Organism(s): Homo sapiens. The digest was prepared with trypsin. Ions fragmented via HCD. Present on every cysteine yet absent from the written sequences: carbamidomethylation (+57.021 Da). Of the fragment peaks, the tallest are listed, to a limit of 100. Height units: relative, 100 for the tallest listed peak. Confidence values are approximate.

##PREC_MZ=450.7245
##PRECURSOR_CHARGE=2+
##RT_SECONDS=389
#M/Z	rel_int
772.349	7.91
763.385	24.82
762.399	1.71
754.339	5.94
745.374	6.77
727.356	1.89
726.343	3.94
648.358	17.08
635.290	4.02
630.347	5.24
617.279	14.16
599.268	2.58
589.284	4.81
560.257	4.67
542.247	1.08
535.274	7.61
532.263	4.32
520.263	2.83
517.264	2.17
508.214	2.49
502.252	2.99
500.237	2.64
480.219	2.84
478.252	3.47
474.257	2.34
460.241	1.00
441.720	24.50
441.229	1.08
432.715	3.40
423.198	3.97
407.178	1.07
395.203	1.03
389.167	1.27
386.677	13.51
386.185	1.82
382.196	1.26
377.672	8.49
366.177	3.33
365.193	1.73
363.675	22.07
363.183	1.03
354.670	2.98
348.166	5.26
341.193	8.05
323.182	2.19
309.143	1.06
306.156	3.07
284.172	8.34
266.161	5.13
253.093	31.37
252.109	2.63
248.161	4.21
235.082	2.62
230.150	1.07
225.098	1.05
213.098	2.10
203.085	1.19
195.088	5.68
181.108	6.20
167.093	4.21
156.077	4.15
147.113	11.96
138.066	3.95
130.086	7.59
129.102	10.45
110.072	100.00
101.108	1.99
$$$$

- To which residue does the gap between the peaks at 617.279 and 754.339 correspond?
  The gap comes to 137.060. The residue that fits is histidine (H), residue mass 137.059.

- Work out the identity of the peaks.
  101.108: Imm-K | 110.072: Imm-H | 129.102: y(1)-H2O | 130.086: y(1)-NH3 | 147.113: y(1) | 167.093: int GH-CO | 195.088: int GH | 225.098: a(2) | 235.082: b(2)-H2O | 252.109: int GHG | 253.093: b(2) | 266.161: y(2)-H2O | 284.172: y(2) | 309.143: b(6) 2+ | 323.182: y(3)-H2O | 341.193: y(3) | 348.166: b(3)-H2O | 365.193: int LGHG | 366.177: b(3) | 377.672: b(7) 2+ | 382.196: y(7) 2+ | 389.167: int GHGH | 395.203: a(4) | 423.198: b(4) | 441.720: p-H2O 2+ | 460.241: y(4)-H2O | 478.252: y(4) | 532.263: a(5) | 535.274: y(5) | 542.247: b(5)-H2O | 560.257: b(5) | 589.284: a(6) | 599.268: b(6)-H2O | 617.279: b(6) | 648.358: y(6) | 726.343: a(7) | 754.339: b(7) | 763.385: y(7)

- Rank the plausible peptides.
  HN(deam)LGHGHK, 99%